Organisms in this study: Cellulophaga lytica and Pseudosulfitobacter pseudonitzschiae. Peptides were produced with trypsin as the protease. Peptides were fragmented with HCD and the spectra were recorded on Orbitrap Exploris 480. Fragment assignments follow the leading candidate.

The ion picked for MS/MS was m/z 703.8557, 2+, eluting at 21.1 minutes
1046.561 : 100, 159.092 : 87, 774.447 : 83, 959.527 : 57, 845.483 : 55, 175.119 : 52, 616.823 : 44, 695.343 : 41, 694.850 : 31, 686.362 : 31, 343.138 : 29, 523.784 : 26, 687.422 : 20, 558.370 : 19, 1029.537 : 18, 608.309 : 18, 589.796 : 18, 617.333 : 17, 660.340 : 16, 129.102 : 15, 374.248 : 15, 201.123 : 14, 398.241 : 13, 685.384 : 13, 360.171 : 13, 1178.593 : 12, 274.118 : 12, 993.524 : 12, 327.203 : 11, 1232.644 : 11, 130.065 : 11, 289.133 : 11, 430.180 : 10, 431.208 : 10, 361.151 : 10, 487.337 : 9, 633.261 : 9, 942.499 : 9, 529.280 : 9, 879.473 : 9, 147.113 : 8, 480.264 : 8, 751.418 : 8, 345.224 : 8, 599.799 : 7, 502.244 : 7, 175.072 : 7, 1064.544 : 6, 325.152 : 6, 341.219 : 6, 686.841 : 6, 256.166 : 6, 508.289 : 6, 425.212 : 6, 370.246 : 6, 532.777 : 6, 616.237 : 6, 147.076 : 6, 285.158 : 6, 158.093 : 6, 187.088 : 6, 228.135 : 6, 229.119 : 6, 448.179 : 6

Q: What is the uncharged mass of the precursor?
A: That works out to 1405.697 Da: (m/z − 1.00728) × 2.

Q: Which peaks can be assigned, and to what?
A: 158.093 (y1-NH3) | 175.119 (y1) | 201.123 (a2) | 229.119 (b2) | 285.158 (VNA internal) | 325.152 (b3-H2O) | 345.224 (y3) | 508.289 (y4) | 532.777 (y9 2+) | 589.796 (y10 2+) | 694.850 (parent-H2O 2+) | 695.343 (parent-NH3 2+) | 751.418 (y6) | 879.473 (y7) | 993.524 (y8) | 1064.544 (y9) | 1178.593 (y10)

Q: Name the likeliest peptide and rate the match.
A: EVNANQDKYGIR (very high, 99%)

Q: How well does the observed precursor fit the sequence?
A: The m/z calculates to 703.8548, so the error is +1.3 ppm.

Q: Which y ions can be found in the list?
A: y1, y3, y4, y6, y7, y8, y9 and y10.